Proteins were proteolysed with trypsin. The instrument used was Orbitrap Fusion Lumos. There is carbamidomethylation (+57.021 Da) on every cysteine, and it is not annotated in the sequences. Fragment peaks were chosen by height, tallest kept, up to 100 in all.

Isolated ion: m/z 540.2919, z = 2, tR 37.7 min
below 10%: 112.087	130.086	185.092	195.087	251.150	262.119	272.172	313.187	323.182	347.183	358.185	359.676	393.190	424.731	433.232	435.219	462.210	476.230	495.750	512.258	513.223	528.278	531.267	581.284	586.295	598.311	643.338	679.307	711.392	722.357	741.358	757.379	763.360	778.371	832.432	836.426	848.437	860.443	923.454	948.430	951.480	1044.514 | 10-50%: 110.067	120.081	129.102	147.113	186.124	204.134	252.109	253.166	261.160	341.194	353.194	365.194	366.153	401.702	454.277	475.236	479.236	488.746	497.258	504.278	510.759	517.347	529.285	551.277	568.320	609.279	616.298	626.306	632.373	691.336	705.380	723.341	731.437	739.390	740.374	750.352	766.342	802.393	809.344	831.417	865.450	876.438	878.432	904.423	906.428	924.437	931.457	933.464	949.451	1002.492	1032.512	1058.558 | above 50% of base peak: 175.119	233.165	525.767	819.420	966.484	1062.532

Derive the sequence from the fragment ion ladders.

Since the precursor at m/z 540.2919 has charge 2+, its neutral mass is 1078.569 Da.

y ions read from the C-terminal end; the starting point is water plus a proton (19.018):
y1 147.113: +128.095 = K
y2 204.134: +57.021 = G
y3 341.194: +137.060 = H
y4 454.277: +113.083 = L/I
y5 568.320: +114.043 = N
y6 705.380: +137.060 = H
y7 819.420: +114.040 = N
y8 966.484: +147.064 = F
The gap from the last y ion to the whole peptide (MH+) is 113.09, which corresponds to L/I

b series, read from the N-terminus, beginning at a proton (1.007):
b2 261.160: +260.153 = a gap that could be F + L/I
b4 512.258: +251.098 = a gap that could be H + N
b5 626.306: +114.048 = N
b6 739.390: +113.084 = L/I
b7 876.438: +137.048 = H
b8 933.464: +57.026 = G
Remainder from the last b ion to MH+ minus water: 128.10 = K

Match = LFNHNIHGK, mass (calc.) = 1078.567 Da. These steps cannot tell L from I.

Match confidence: 99%
Identified fragments: 147.113 = y1, 204.134 = y2, 341.194 = y3, 454.277 = y4, 568.320 = y5, 705.380 = y6, 353.194 = y6++, 819.420 = y7, 966.484 = y8, 261.160 = b2, 512.258 = b4, 626.306 = b5, 739.390 = b6, 876.438 = b7, 933.464 = b8, 129.102 = y1-H2O, 130.086 = y1-NH3, 186.124 = y2-H2O, 323.182 = y3-H2O, 802.393 = y7-NH3, 401.702 = y7-NH3++, 949.451 = y8-NH3, 475.236 = y8-NH3++, 609.279 = b5-NH3, 722.357 = b6-NH3, 233.165 = a2, 598.311 = a5, 711.392 = a6, 365.194 = int HNI, 366.153 = int NHN, 479.236 = int NHNI, 513.223 = int FNHN, 120.081 = imm. F